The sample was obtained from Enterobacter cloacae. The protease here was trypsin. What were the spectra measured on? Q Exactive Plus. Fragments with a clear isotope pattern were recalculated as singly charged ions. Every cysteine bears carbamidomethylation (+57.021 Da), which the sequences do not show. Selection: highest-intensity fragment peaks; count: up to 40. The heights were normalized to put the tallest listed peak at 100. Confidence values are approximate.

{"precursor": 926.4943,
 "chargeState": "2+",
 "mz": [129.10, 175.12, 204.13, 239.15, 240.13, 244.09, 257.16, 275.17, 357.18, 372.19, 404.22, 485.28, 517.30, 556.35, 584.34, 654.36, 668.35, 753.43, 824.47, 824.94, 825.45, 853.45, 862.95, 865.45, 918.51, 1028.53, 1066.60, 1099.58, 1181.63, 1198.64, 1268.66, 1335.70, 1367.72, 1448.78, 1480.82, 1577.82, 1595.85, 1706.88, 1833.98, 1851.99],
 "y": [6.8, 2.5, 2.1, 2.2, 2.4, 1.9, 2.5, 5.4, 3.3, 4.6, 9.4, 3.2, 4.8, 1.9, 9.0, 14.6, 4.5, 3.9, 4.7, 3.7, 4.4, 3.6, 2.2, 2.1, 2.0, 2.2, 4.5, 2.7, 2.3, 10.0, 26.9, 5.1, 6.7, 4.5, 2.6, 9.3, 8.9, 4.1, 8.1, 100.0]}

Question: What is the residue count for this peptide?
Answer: Residue count: 17.

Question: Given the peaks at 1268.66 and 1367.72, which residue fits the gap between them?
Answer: With a residue mass of 99.07, valine (V) matches the gap of 99.06.

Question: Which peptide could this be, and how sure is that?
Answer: KQDLVSDEIAVHIEAGK [99%]

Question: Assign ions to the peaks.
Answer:
y1-H2O	129.10
y2	204.13
b2-H2O	239.15
b2-NH3	240.13
internal QD	244.09
b2	257.16
y3	275.17
internal QDL	357.18
b3	372.19
y4	404.22
b4	485.28
y5	517.30
a5	556.35
b5	584.34
y6	654.36
b12++	668.35
y7	753.43
y8	824.47
b15++	824.94
b15++ M+1	825.45
b16++	853.45
b9	1028.53
y10	1066.60
b10	1099.58
y11	1181.63
b11	1198.64
y12	1268.66
b12	1335.70
y13	1367.72
b13	1448.78
y14	1480.82
b14	1577.82
y15	1595.85
y16-NH3	1706.88
p	1851.99